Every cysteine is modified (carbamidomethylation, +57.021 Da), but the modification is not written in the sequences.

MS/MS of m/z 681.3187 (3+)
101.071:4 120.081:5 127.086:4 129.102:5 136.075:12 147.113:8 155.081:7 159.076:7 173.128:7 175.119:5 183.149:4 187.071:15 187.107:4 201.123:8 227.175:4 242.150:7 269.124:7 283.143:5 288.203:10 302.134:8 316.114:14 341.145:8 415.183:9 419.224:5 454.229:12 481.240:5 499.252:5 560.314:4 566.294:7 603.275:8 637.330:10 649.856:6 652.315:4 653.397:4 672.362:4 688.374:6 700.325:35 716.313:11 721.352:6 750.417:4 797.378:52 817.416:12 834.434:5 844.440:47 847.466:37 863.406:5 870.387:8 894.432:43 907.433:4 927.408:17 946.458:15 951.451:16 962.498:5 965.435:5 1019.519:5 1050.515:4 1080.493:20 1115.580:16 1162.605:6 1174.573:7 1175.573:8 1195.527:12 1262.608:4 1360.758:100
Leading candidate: GEEVISM(ox)TVEGPPPPDESR, 99%
Monoisotopic mass: 2040.9310 Da
Bond coverage: 10 of 18
Order taken from the database: G1-E2, I5-V9, P15-S18
Peak assignments: a2 = 159.076, y1 = 175.119, b2 = 187.071, b3 = 316.114, b4 = 415.183, y5 = 603.275, y6 = 700.325, y7 = 797.378, y8 = 894.432, y9 = 951.451, y10 = 1080.493, y12-H2O = 1262.608

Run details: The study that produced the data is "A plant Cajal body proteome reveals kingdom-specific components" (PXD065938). This sample is of Nicotiana benthamiana origin. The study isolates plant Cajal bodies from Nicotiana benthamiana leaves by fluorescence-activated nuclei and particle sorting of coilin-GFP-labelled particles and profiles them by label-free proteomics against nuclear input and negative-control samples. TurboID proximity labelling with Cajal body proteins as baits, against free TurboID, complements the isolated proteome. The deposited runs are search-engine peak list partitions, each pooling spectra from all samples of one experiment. Experimental condition: material: leaf nuclear fractions and isolated Cajal bodies; extract: fluorescence-activated sorted nuclei and particles, crosslink reversed; method: label-free, Orbitrap Exploris 480, top20 HCD; pooled peak list. The sample was digested using trypsin. Charge deconvolution was applied to those fragments whose charge was readable.